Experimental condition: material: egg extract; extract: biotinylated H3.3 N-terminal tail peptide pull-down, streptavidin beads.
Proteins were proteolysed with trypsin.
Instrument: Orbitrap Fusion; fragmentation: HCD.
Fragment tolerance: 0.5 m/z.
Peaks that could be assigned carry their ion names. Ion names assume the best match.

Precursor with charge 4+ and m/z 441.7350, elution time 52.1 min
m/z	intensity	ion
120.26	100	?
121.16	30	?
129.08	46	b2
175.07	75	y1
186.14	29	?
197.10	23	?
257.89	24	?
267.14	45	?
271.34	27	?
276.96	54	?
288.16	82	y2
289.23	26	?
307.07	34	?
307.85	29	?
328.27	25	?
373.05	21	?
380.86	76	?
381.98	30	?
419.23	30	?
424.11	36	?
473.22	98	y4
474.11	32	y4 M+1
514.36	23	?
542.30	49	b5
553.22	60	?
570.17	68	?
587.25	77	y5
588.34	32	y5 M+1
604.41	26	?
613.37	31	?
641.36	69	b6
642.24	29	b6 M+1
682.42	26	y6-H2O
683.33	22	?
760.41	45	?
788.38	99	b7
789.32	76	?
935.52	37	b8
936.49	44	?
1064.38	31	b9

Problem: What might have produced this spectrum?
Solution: AGQREVFFELNGQLR
Reliability: 99%

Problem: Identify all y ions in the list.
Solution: y1, y2, y4 and y5.